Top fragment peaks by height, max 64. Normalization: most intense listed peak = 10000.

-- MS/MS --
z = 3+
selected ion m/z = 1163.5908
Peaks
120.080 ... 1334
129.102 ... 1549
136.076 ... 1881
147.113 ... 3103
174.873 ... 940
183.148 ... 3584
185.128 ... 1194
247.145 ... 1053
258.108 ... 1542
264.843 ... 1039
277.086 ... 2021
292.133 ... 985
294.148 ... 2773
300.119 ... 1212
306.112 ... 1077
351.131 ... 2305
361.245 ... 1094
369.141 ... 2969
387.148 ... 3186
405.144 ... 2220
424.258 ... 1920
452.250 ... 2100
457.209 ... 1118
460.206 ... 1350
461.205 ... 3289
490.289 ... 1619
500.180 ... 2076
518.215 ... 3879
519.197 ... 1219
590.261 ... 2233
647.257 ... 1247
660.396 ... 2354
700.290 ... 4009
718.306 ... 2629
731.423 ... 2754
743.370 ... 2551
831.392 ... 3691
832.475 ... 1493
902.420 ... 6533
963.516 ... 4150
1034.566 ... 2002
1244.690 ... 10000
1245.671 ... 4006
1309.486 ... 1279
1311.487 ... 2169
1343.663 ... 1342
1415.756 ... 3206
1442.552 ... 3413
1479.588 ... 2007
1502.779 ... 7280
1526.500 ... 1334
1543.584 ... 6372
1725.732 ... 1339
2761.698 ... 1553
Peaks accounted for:
- 147.11: y1 +K
- 361.25: y3 +TL
- 490.29: y4 +E
- 660.40: y6 +GL
- 731.42: y7 +A
- 832.48: y8 +T
- 963.52: y9 +M
- 1034.57: y10 +A
- 1244.69: y12 +PL
- 1415.76: y14 +GN
- 1502.78: y15 +S
- 461.21: b4
- 718.31: b6 +EQ
- 831.39: b7 +I
- 902.42: b8 +A
- 129.10: y1-H2O
- 700.29: b6-H2O
- 185.13: internal-IA
- 258.11: internal-EQ
- 277.09: internal-M[Oxidation]E
- 405.14: internal-M[Oxidation]EQ
- 452.25: internal-PSGPI
- 136.08: Y immonium
First choice: AEIM[Oxidation]EQIAPSGPIYQAGTLSGNPLAMTAGLETLK
Probability: 90%
Modified residues: oxidation on M4
Elemental formula: C152H250N38O51S2
Share of listed intensity explained: 53%
Protein: Glutamate-1-semialdehyde 2,1-aminomutase (hemL, P30949)
Taxon: Bacillus subtilis
Order not shown by the fragments: A1-M4, E5-Q6, P9-L19, G21-N22, P23-L24, G29-L30, T32-L33

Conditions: Origin (species): Bacillus subtilis subsp. subtilis str. 168. Conditions of this sample: strain: 168. Cleaved with trypsin. The instrument used was Q Exactive.